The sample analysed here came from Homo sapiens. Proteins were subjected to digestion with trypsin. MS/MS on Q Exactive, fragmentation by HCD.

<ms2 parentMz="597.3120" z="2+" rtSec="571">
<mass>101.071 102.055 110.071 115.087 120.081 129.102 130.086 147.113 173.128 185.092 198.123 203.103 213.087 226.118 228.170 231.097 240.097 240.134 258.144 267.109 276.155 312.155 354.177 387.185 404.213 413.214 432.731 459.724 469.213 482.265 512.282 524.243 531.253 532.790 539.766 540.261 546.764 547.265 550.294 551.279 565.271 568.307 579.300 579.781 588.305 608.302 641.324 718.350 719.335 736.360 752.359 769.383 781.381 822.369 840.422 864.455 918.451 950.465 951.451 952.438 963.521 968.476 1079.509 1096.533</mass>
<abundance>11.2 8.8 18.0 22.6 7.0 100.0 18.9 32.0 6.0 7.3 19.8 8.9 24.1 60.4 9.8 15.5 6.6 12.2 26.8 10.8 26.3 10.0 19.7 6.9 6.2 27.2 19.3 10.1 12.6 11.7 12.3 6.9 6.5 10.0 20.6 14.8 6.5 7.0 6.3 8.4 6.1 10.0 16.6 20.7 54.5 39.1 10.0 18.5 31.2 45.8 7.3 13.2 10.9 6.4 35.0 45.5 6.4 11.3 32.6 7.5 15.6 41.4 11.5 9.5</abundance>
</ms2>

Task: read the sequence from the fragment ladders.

The precursor at m/z 597.3120 with charge 2+ has a neutral mass of 1192.609 Da.

From the C-terminus, the y series, with water plus one proton (19.018) as its origin:
y1 147.113: +128.095 = K
y2 276.155: +129.042 = E
y3 404.213: +128.058 = Q
y4 551.279: +147.066 = F
y5 608.302: +57.023 = G
y6 736.360: +128.058 = Q
y7 864.455: +128.095 = K
y8 963.521: +99.066 = V
Final y -> MH+: 230.10 = possibly E + T, or M + V (order not shown)

Putting the steps together: <230.10>VKQGFQEK. This is not a full sequence.

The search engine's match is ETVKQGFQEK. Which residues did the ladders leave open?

ET weighs 230.090, for the gap of 230.10.
Peptide mass: 1192.609 Da (calculated).

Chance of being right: 99%
Peak labels: immonium Q 101.071 | a1 102.055 | immonium F 120.081 | y1-H2O 129.102 | y1-NH3 130.086 | y1 147.113 | a2 203.103 | b2-H2O 213.087 | int VK 228.170 | b2 231.097 | y2-H2O 258.144 | y2 276.155 | b3-H2O 312.155 | y3-NH3 387.185 | y3 404.213 | y7 2+ 432.731 | y8 2+ 482.265 | y9 2+ 532.790 | y4 551.279 | b5-H2O 568.307 | precursor-H2O 2+ 588.305 | y5 608.302 | y6-H2O 718.350 | y6-NH3 719.335 | y6 736.360 | y7 864.455 | y8 963.521